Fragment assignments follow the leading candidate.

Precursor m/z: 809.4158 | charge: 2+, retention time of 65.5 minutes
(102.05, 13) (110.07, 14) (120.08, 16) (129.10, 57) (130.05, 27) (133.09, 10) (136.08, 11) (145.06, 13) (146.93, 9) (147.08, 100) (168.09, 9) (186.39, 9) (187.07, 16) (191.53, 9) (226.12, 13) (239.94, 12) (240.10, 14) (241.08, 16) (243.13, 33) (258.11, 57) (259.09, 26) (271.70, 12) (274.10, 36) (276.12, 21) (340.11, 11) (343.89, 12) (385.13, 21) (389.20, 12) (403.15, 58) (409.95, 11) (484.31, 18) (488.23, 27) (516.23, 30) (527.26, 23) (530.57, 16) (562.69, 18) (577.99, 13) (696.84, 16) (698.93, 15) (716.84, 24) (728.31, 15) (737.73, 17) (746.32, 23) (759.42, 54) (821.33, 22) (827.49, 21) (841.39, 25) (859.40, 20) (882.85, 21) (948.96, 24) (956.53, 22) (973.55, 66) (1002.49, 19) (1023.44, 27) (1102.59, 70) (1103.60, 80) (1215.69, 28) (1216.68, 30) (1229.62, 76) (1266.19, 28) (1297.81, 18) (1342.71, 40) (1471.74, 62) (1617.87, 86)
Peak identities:
- 147.08: y1
- 276.12: y2
- 389.20: y3
- 759.42: y6
- 973.55: y8
- 1102.59: y9
- 1215.69: y10
- 145.06: b2
- 274.10: b3
- 403.15: b4
- 516.23: b5
- 746.32: b7
- 859.40: b8
- 1229.62: b11
- 1342.71: b12
- 1471.74: b13
- 130.05: y1-NH3
- 258.11: y2-H2O
- 259.09: y2-NH3
- 956.53: y8-NH3
- 385.13: b4-H2O
- 728.31: b7-H2O
- 841.39: b8-H2O
- 488.23: a5
- 187.07: int(GE)
- 243.13: int(EL)
- 484.31: int(LKLE)
- 102.05: imm E
- 1103.60: y9 isotope
Possible sequences:
- SGEELETLKLELEQ (0.99)
Formula: C69H116N16O28
Calculated monoisotopic mass: 1616.8145 Da
Error: +1.6 ppm
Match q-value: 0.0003

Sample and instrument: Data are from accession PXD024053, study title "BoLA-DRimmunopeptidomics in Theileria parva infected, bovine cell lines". Organism(s): Bos taurus. Measurement was carried out with no protease digestion.